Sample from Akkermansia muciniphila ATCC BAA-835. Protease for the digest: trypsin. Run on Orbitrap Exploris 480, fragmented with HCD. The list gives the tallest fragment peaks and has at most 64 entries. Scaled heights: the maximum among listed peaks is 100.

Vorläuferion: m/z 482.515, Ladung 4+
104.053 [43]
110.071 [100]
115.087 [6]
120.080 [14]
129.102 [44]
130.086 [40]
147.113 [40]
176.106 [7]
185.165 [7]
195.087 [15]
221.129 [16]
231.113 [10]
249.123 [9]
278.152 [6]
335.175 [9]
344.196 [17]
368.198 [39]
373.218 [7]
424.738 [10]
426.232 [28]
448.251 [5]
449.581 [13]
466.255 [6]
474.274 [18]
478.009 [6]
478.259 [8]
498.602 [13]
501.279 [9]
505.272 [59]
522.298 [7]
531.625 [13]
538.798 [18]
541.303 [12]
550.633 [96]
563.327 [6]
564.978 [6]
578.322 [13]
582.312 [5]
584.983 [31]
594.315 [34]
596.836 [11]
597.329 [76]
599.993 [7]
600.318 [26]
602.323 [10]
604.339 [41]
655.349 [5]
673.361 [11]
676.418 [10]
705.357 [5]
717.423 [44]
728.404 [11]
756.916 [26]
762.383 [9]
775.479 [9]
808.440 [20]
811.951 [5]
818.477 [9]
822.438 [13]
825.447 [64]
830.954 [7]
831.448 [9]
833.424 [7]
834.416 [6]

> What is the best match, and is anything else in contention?
HGIGRVDIVENRFVGMK
Est. probability: 99%

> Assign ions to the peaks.
mz,ion
147.113,y1
278.152,y2
335.175,y3
426.232,y7 2+
578.322,y15 3+
597.329,y16 3+
448.251,y16 4+
195.087,b2
368.198,b7 2+
424.738,b8 2+
474.274,b9 2+
538.798,b10 2+
449.581,b12 3+
498.602,b13 3+
531.625,b14 3+
825.447,b15 2+
550.633,b15 3+
594.315,b16 3+
129.102,y1-H2O
130.086,y1-NH3
831.448,b8-NH3
478.009,prec-H2O 4+
478.259,prec-NH3 4+
104.053,immonium M
110.071,immonium H
120.080,immonium F
Another precursor seems to contribute: AAGIHLIVATQTPR (3+), giving y3 373.218, y4 501.279, b6 563.327, y5 602.323, y6 673.361, b7 676.418, b8 775.479